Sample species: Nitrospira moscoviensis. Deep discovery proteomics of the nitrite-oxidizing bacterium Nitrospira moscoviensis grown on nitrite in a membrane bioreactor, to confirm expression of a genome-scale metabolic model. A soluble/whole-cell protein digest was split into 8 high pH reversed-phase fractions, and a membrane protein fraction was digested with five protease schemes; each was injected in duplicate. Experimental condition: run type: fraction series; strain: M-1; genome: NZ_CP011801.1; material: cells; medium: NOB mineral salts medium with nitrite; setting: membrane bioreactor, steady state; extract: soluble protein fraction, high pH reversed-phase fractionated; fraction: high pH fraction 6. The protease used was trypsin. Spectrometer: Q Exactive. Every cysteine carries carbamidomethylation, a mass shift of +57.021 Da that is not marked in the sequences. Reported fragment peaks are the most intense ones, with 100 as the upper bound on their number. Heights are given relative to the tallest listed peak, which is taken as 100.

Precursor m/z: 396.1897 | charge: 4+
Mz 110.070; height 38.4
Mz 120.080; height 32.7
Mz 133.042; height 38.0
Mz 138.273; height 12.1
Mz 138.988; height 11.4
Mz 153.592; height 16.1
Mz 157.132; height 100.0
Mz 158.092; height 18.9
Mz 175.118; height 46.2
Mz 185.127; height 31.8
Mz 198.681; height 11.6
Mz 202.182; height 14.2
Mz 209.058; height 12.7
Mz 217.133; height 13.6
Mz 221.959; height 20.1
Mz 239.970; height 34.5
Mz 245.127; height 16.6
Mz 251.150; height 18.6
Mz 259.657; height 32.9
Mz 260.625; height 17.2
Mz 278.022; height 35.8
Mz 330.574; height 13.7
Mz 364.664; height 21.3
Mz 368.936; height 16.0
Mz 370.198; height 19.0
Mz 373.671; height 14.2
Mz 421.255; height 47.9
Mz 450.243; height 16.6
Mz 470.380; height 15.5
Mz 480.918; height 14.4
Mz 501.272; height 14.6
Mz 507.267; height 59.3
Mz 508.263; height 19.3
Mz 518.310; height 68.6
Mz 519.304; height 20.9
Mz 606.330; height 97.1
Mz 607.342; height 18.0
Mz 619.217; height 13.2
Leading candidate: HLHCPTCGTPFVR
Match confidence: probable
Theoretical neutral mass: 1580.7340 Da; Mass error: -2.7 ppm; Cleavages seen: 5 of 12; Protein match: PilZ domain-containing protein (NITMOv2_0417, A0A0K2G7C0); Protein positions: 3-15; Precursor neutral mass: 1580.730 Da; Stretches of unproven order: H1-L2, H3-T6, C7-T9, F11-V12
Labelled peaks: immonium H at 110.070, immonium F at 120.080, immonium C(cam) at 133.042, y1-NH3 at 158.092, y1 at 175.118, b2 at 251.150, y4++ at 259.657, b6-H2O++ at 364.664, b3-H2O at 370.198, b6++ at 373.671, y3 at 421.255, y4 at 518.310